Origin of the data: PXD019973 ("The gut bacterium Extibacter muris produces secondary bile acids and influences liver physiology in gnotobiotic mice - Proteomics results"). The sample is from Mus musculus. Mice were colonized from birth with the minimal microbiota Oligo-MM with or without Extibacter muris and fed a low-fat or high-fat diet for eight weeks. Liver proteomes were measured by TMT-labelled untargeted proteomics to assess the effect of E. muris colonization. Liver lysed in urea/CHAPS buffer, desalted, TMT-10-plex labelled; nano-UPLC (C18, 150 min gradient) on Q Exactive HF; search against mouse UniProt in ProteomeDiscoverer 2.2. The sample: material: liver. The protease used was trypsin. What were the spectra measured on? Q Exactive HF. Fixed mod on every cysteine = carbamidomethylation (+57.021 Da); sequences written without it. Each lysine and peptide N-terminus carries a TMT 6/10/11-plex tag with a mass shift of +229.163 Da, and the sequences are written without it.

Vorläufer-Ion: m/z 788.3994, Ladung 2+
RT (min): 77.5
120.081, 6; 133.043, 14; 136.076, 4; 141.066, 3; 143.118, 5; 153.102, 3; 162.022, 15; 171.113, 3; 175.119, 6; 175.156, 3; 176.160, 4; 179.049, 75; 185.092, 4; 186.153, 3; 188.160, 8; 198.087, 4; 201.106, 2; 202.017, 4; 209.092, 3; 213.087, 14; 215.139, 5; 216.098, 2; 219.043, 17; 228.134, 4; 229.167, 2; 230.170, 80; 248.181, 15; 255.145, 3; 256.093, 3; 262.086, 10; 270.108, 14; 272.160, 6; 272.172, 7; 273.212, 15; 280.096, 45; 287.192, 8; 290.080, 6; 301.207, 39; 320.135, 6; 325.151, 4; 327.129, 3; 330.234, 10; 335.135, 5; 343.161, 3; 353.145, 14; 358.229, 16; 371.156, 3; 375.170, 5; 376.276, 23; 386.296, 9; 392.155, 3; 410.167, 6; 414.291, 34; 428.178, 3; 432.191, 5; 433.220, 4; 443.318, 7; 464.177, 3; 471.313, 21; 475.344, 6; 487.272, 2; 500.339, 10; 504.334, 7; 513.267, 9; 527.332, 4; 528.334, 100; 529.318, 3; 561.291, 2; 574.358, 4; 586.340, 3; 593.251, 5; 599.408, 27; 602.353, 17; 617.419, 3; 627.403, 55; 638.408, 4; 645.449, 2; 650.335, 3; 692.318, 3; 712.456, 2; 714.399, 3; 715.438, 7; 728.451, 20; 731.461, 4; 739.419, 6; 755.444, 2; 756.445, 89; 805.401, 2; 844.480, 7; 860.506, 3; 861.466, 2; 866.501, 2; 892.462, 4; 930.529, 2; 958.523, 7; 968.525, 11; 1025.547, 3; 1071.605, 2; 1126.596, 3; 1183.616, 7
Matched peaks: 179.049 y(1) +C; 280.096 y(2) +T; 301.207 b(1) +A; 414.291 b(2) +L; 528.334 b(3) +N; 627.403 b(4) +V; 756.445 b(5) +E; 968.525 b(7) +PD; 1025.547 b(8) +G; 1126.596 b(9) +T; 1183.616 b(10) +G; 262.086 y(2)-H2O; 375.170 y(3)-H2O; 432.191 y(4)-H2O; 739.419 b(5)-NH3; 273.212 a(1); 386.296 a(2); 500.339 a(3); 599.408 a(4); 728.451 a(5); 143.118 internal GL-CO; 171.113 internal GL; 185.092 internal PD-CO; 198.087 internal GTG-H2O; 213.087 internal PD; 215.139 internal LT; 216.098 internal GTG; 228.134 internal LN; 270.108 internal PDG; 272.160 internal TGL; 325.151 internal NVE-H2O; 343.161 internal NVE; 371.156 internal PDGT; 428.178 internal PDGTG; 133.043 Imm-C(cam); 230.170 tag ion
Best hit: ALNVEPDGTGLTC
Conf.: 99%
Modifications: only the fixed ones
Chemical formula: C63[13C]4H111N16[15N]O24S
Intensity explained: 66%
Bonds covered: 11 of 12
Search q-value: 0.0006
Protein: Peroxiredoxin-5, mitochondrial (Prdx5, P99029)
Protein positions: 188-200
Organism: Mus musculus
Neutral mass: 1574.784 Da
Cleavage: one end was not made by the enzyme
Order not shown by the fragments: P6-D7